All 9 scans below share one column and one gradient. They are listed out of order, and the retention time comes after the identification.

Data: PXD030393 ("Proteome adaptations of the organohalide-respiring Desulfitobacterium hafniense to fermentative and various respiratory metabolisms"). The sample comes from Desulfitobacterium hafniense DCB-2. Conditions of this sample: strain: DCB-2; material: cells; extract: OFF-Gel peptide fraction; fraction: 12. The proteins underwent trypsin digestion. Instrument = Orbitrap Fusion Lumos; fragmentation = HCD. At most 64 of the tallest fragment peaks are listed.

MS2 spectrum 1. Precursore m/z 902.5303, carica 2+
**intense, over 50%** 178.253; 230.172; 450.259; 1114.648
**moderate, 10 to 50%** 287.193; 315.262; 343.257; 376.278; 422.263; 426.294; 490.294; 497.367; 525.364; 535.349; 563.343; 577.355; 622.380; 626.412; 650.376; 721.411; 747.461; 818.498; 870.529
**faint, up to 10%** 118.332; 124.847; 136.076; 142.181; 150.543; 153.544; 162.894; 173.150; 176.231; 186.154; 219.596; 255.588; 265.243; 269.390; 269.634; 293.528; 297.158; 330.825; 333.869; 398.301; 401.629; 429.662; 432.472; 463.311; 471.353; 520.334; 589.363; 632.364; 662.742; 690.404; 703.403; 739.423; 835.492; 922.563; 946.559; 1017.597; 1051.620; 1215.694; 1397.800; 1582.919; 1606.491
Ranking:
- [TMT6plex]-LM[Oxidation]VTPAQAGLGGSK[TMT6plex] (almost certain)
Assignments:
* 376.278 = y1 +K[TMT6plex]
* 463.311 = y2 +S
* 520.334 = y3 +G
* 577.355 = y4 +G
* 747.461 = y6 +GL
* 818.498 = y7 +A
* 946.559 = y8 +Q
* 1017.597 = y9 +A
* 1114.648 = y10 +P
* 1215.694 = y11 +T
* 343.257 = b1 +[TMT6plex]-L
* 490.294 = b2 +M[Oxidation]
* 589.363 = b3 +V
* 690.404 = b4 +T
* 1397.800 = y13-CH4SO
* 426.294 = b2-CH4SO
* 525.364 = b3-CH4SO
* 626.412 = b4-CH4SO
* 922.563 = b7-CH4SO
* 315.262 = a1
* 870.529 = precursor-CH4SO++
* 297.158 = internal-PAQ
* 230.172 = cleaved tag
Elution time: 83.4 minutes

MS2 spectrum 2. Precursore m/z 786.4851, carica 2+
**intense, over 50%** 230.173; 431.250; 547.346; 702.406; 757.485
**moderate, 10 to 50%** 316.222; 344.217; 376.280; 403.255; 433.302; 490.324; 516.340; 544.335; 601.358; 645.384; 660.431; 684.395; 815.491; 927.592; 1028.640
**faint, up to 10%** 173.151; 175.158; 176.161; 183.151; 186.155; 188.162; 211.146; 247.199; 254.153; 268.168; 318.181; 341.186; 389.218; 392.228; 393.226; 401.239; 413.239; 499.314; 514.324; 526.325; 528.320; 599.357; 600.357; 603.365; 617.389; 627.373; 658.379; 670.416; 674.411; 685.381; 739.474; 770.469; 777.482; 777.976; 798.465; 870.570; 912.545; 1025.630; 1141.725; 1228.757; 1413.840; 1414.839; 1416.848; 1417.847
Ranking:
- [TMT6plex]-NSLTGLPIGGGK[TMT6plex] (almost certain)
Assignments:
* 376.280 = y1 +K[TMT6plex]
* 433.302 = y2 +G
* 490.324 = y3 +G
* 547.346 = y4 +G
* 660.431 = y5 +I
* 757.485 = y6 +P
* 870.570 = y7 +L
* 927.592 = y8 +G
* 1028.640 = y9 +T
* 1141.725 = y10 +L
* 1228.757 = y11 +S
* 344.217 = b1 +[TMT6plex]-N
* 431.250 = b2 +S
* 544.335 = b3 +L
* 645.384 = b4 +T
* 702.406 = b5 +G
* 815.491 = b6 +L
* 912.545 = b7 +P
* 1025.630 = b8 +I
* 413.239 = b2-H2O
* 526.325 = b3-H2O
* 627.373 = b4-H2O
* 684.395 = b5-H2O
* 685.381 = b5-NH3
* 798.465 = b6-NH3
* 316.222 = a1
* 403.255 = a2
* 516.340 = a3
* 617.389 = a4
* 674.411 = a5
* 777.482 = precursor-H2O++
* 777.976 = precursor-NH3++
* 183.151 = internal-LP-CO
* 211.146 = internal-LP
* 268.168 = internal-GLP
* 230.173 = cleaved tag
Elution time: 88.1 minutes

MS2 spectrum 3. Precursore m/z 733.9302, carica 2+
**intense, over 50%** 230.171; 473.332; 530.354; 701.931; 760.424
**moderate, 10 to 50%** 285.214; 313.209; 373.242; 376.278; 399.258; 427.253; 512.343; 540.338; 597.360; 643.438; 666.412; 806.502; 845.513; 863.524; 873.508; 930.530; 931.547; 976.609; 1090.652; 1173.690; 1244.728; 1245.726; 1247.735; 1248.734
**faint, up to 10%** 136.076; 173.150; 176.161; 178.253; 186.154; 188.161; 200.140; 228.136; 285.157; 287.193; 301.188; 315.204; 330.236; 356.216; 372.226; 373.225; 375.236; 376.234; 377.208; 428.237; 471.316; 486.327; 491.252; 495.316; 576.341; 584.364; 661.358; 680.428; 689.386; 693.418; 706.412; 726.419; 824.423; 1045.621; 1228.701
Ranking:
- [TMT6plex]-M[Oxidation]NIGYLGPK[TMT6plex] (almost certain)
Assignments:
* 376.278 = y1 +K[TMT6plex]
* 473.332 = y2 +P
* 530.354 = y3 +G
* 643.438 = y4 +L
* 806.502 = y5 +Y
* 863.524 = y6 +G
* 976.609 = y7 +I
* 1090.652 = y8 +N
* 377.208 = b1 +[TMT6plex]-M[Oxidation]
* 491.252 = b2 +N
* 661.358 = b4 +IG
* 824.423 = b5 +Y
* 512.343 = y3-H2O
* 427.253 = b2-CH4SO
* 540.338 = b3-CH4SO
* 597.360 = b4-CH4SO
* 760.424 = b5-CH4SO
* 873.508 = b6-CH4SO
* 930.530 = b7-CH4SO
* 576.341 = a3
* 701.931 = precursor-CH4SO++
* 285.157 = internal-NIG
* 136.076 = imm(Y)
* 230.171 = cleaved tag
Elution time: 78.4 minutes

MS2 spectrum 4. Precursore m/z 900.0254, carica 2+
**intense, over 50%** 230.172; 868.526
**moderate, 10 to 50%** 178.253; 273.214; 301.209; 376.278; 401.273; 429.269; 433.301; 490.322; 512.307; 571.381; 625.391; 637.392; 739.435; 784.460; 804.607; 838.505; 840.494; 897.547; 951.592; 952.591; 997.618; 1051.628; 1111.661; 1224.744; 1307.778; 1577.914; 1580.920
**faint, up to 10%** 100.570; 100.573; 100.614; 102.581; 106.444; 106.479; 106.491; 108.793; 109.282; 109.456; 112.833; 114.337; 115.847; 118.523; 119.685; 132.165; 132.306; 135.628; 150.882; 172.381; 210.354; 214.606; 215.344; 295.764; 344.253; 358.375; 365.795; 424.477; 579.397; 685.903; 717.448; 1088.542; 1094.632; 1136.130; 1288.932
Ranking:
- [TMT6plex]-AQM[Oxidation]INVLFFGGK[TMT6plex] (almost certain)
Assignments:
* 376.278 = y1 +K[TMT6plex]
* 433.301 = y2 +G
* 490.322 = y3 +G
* 637.392 = y4 +F
* 784.460 = y5 +F
* 897.547 = y6 +L
* 301.209 = b1 +[TMT6plex]-A
* 429.269 = b2 +Q
* 512.307 = b3-CH4SO
* 625.391 = b4-CH4SO
* 739.435 = b5-CH4SO
* 838.505 = b6-CH4SO
* 951.592 = b7-CH4SO
* 273.214 = a1
* 401.273 = a2
* 230.172 = cleaved tag
* 952.591 = b7-CH4SO 13C
Elution time: 109.8 minutes

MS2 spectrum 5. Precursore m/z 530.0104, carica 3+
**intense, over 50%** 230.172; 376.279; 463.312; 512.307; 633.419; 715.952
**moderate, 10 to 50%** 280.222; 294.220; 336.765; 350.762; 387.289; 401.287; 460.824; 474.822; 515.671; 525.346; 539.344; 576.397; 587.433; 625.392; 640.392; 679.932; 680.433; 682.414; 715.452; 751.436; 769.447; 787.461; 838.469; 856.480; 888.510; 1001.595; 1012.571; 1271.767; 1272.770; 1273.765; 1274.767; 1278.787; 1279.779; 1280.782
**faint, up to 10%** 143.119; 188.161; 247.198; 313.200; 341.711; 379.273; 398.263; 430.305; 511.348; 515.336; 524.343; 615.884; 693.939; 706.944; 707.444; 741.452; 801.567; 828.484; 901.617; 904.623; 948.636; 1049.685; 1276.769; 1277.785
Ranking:
- [TMT6plex]-K[TMT6plex]LTFTYK[TMT6plex] (almost certain)
Assignments:
* 376.279 = y1 +K[TMT6plex]
* 539.344 = y2 +Y
* 640.392 = y3 +T
* 787.461 = y4 +F
* 888.510 = y5 +T
* 1001.595 = y6 +L
* 587.433 = b1 +[TMT6plex]-K[TMT6plex]
* 294.220 = b1++
* 350.762 = b2++ +L
* 801.567 = b3 +T
* 401.287 = b3++
* 948.636 = b4 +F
* 474.822 = b4++
* 1049.685 = b5 +T
* 525.346 = b5++
* 769.447 = y4-H2O
* 230.172 = cleaved tag
Elution time: 80.4 minutes

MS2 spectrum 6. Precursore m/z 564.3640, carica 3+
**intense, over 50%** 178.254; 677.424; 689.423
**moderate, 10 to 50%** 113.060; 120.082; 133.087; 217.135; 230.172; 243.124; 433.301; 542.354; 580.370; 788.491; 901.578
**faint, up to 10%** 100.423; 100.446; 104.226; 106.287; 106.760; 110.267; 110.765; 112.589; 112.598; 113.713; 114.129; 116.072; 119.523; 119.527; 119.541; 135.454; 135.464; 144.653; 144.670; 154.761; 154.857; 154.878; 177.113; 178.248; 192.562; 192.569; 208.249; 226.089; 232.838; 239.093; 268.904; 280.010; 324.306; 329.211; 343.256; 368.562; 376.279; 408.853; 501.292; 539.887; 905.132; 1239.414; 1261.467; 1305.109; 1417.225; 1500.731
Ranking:
- [TMT6plex]-IAQFVLLPFGK[TMT6plex] (almost certain)
Assignments:
* 376.279 = y1 +K[TMT6plex]
* 433.301 = y2 +G
* 580.370 = y3 +F
* 677.424 = y4 +P
* 343.256 = b1 +[TMT6plex]-I
* 542.354 = b3 +AQ
* 689.423 = b4 +F
* 788.491 = b5 +V
* 901.578 = b6 +L
* 120.082 = imm(F)
* 230.172 = cleaved tag
Elution time: 125.5 minutes

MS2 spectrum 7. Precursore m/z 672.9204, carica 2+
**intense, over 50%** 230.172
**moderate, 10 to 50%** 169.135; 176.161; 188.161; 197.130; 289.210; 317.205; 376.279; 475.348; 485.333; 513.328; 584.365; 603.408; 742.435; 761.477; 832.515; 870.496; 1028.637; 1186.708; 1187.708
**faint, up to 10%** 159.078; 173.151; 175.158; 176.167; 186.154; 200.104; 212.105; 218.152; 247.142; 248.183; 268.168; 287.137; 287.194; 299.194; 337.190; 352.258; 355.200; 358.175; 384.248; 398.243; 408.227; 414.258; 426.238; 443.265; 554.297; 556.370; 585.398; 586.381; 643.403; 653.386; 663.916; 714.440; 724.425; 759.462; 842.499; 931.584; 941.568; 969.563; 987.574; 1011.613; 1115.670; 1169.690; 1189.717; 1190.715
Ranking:
- [TMT6plex]-SPVASAQVK[TMT6plex] (almost certain)
Assignments:
* 376.279 = y1 +K[TMT6plex]
* 475.348 = y2 +V
* 603.408 = y3 +Q
* 761.477 = y5 +SA
* 832.515 = y6 +A
* 931.584 = y7 +V
* 1028.637 = y8 +P
* 317.205 = b1 +[TMT6plex]-S
* 414.258 = b2 +P
* 513.328 = b3 +V
* 584.365 = b4 +A
* 742.435 = b6 +SA
* 870.496 = b7 +Q
* 969.563 = b8 +V
* 585.398 = y3-H2O
* 586.381 = y3-NH3
* 1011.613 = y8-NH3
* 653.386 = b5-H2O
* 724.425 = b6-H2O
* 289.210 = a1
* 485.333 = a3
* 556.370 = a4
* 714.440 = a6
* 842.499 = a7
* 941.568 = a8
* 663.916 = precursor-H2O++
* 159.078 = internal-AS
* 169.135 = internal-PV-CO
* 197.130 = internal-PV
* 200.104 = internal-AQ
* 268.168 = internal-PVA
* 287.137 = internal-SAQ
* 355.200 = internal-PVAS
* 358.175 = internal-ASAQ
* 426.238 = internal-PVASA
* 554.297 = internal-PVASAQ
* 230.172 = cleaved tag
Elution time: 63.4 minutes

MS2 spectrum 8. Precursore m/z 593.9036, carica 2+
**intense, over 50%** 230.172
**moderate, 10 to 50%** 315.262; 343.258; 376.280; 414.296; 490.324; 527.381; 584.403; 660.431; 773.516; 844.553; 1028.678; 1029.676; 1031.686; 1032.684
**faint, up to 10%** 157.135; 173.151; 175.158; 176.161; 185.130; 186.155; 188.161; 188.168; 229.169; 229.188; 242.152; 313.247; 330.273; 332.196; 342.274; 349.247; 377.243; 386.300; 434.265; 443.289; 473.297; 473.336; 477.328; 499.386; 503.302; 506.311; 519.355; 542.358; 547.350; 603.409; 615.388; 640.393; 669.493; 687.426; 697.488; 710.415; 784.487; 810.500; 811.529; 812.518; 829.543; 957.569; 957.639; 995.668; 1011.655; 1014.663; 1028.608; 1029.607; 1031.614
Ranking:
- [TMT6plex]-IAIGINK[TMT6plex] (almost certain)
Assignments:
* 376.280 = y1 +K[TMT6plex]
* 490.324 = y2 +N
* 603.409 = y3 +I
* 660.431 = y4 +G
* 773.516 = y5 +I
* 844.553 = y6 +A
* 343.258 = b1 +[TMT6plex]-I
* 414.296 = b2 +A
* 527.381 = b3 +I
* 584.403 = b4 +G
* 697.488 = b5 +I
* 811.529 = b6 +N
* 473.297 = y2-NH3
* 315.262 = a1
* 386.300 = a2
* 499.386 = a3
* 669.493 = a5
* 157.135 = internal-AI-CO
* 185.130 = internal-AI
* 242.152 = internal-AIG
* 230.172 = cleaved tag
Elution time: 86.5 minutes

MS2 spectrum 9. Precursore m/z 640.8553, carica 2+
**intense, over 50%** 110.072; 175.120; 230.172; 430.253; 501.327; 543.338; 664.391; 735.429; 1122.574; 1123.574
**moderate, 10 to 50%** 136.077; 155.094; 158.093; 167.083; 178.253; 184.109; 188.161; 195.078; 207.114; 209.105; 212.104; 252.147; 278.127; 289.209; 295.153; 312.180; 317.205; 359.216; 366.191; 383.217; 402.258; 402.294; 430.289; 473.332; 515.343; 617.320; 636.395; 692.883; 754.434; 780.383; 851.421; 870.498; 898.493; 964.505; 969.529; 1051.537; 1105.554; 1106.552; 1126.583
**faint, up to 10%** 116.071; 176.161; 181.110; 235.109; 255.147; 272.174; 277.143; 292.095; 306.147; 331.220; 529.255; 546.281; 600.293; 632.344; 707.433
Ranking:
- [TMT6plex]-SLAYAYAHR (almost certain)
Assignments:
* 175.120 = y1 +R
* 312.180 = y2 +H
* 383.217 = y3 +A
* 546.281 = y4 +Y
* 617.320 = y5 +A
* 780.383 = y6 +Y
* 851.421 = y7 +A
* 964.505 = y8 +L
* 317.205 = b1 +[TMT6plex]-S
* 430.289 = b2 +L
* 501.327 = b3 +A
* 664.391 = b4 +Y
* 735.429 = b5 +A
* 898.493 = b6 +Y
* 969.529 = b7 +A
* 158.093 = y1-NH3
* 295.153 = y2-NH3
* 366.191 = y3-NH3
* 529.255 = y4-NH3
* 600.293 = y5-NH3
* 289.209 = a1
* 402.294 = a2
* 473.332 = a3
* 636.395 = a4
* 707.433 = a5
* 870.498 = a6
* 632.344 = precursor-NH3++
* 181.110 = internal-AH-CO
* 207.114 = internal-AY-CO
* 209.105 = internal-AH
* 235.109 = internal-AY
* 306.147 = internal-AYA
* 110.072 = imm(H)
* 136.077 = imm(Y)
* 230.172 = cleaved tag
Elution time: 62.1 minutes